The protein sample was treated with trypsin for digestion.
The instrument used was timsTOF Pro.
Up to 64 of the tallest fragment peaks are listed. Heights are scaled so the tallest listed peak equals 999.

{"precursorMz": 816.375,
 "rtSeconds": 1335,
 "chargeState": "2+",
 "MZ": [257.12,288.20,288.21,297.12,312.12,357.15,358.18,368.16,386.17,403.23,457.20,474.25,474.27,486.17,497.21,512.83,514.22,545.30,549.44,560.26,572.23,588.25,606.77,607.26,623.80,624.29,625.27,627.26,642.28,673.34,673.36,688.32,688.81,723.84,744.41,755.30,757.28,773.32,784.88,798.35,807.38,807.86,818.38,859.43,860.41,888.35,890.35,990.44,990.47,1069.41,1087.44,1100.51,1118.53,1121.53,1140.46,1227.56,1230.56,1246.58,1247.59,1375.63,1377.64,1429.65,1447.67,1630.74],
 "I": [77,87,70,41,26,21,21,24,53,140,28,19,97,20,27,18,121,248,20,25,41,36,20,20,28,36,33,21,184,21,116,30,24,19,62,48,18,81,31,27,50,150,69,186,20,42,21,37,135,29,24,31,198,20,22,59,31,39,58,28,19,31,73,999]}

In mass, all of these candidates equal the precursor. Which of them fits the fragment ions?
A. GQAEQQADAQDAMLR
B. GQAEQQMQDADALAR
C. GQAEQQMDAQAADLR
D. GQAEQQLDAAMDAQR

Option C.

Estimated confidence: 99%
Fragment assignments:
  257.12 b3
  288.20 y2
  368.16 b4-H2O
  386.17 b4
  403.23 y3
  457.20 int QAEQ
  474.27 y4
  497.21 b5-NH3
  514.22 b5
  545.30 y5
  623.80 y11²⁺
  624.29 y11²⁺ isotope
  625.27 b6-NH3
  642.28 b6
  673.36 y6
  688.32 y12²⁺
  723.84 y13²⁺
  744.41 y7
  755.30 b7-H2O
  773.32 b7
  807.38 prec-H2O²⁺
  807.86 prec-NH3²⁺
  859.43 y8
  888.35 b8
  990.47 y9
  1087.44 b10
  1100.51 y10-H2O
  1118.53 y10
  1140.46 b11-H2O
  1246.58 y11
  1247.59 y11 isotope
  1375.63 y12
  1429.65 y13-NH3